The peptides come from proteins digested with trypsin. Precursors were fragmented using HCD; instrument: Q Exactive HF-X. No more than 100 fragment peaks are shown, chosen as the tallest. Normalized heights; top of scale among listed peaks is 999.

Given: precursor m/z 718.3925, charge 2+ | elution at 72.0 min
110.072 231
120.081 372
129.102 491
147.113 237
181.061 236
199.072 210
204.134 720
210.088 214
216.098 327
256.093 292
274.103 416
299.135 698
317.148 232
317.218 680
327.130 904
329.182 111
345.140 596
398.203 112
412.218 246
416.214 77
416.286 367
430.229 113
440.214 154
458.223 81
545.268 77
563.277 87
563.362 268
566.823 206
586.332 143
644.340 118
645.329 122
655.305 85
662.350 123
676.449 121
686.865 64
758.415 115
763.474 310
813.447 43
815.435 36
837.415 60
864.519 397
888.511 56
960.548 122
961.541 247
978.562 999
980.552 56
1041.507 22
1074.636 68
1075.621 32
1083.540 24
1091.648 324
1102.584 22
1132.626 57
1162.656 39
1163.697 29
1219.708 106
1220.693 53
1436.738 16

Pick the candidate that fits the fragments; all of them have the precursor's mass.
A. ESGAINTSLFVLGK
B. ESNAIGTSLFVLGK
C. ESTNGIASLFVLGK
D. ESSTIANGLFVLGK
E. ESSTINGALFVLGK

A: ESGAINTSLFVLGK.

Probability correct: 0.99
Marked peaks:
  120.081 immonium F
  129.102 y1-H2O
  147.113 y1
  199.072 b2-H2O
  204.134 y2
  216.098 int. NT
  256.093 b3-H2O
  274.103 b3
  317.148 a4
  317.218 y3
  327.130 b4-H2O
  329.182 int. INT
  345.140 b4
  416.214 int. INTS
  416.286 y4
  430.229 a5
  440.214 b5-H2O
  458.223 b5
  655.305 b7-H2O
  763.474 y7
  864.519 y8
  960.548 y9-H2O
  961.541 y9-NH3
  978.562 y9
  1091.648 y10
  1219.708 y12